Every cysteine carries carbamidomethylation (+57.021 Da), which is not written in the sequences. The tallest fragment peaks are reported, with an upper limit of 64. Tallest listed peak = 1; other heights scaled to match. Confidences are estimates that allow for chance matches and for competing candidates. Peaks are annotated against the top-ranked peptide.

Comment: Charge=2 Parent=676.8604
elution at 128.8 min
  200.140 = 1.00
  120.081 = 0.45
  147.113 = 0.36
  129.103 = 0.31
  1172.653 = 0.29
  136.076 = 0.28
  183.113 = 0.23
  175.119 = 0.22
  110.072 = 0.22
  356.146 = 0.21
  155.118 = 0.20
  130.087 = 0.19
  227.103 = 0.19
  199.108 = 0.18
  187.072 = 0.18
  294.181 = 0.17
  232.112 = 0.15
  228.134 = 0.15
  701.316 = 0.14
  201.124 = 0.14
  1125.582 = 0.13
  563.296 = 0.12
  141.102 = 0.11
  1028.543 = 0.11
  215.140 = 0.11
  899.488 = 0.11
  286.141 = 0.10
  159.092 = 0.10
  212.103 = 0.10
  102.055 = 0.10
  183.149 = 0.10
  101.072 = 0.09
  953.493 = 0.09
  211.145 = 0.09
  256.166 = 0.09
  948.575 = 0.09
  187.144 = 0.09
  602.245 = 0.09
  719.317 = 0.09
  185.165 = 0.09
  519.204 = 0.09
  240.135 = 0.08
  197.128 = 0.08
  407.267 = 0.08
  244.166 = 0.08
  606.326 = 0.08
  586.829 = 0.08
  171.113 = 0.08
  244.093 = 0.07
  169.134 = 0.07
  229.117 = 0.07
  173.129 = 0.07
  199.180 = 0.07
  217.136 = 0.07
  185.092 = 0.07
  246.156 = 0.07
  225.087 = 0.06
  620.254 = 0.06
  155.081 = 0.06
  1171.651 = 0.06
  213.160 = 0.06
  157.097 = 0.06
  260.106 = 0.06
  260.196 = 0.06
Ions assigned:
| m/z | ion |
|---|---|
| 102.055 | E immonium |
| 120.081 | F immonium |
| 129.103 | y1-H2O |
| 130.087 | y1-NH3 |
| 136.076 | Y immonium |
| 147.113 | y1 |
| 200.140 | a2 |
| 228.134 | b2 |
| 294.181 | y2 |
| 356.146 | internal PEE |
| 407.267 | y3 |
| 563.296 | y9++ |
| 620.254 | internal PEEYT |
| 899.488 | y7 |
| 1125.582 | y9 |
Peptide call: NIPEEYTVIFK
Estimated confidence: very high
PTMs: none | Molecular formula: C64H97N13O19 | Calculated mass: 1351.7024 Da | Mass error: +2.9 ppm | Explained intensity: 41% | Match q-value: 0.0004 | From protein: Phosphatidylinositol 3-kinase catalytic subunit type 3 (vps-34, Q9TXI7) | Location: 637-647 | Organism: Caenorhabditis elegans | Observed mass: 1351.706 Da | Residues the ladder does not order: N1-I2, P3-E4, E5-V8

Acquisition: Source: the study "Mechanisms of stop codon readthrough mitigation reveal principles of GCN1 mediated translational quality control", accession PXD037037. The study's record names Caenorhabditis elegans and Homo sapiens. The digest was prepared with trypsin. The spectra come from Q Exactive HF, and fragmentation was by HCD.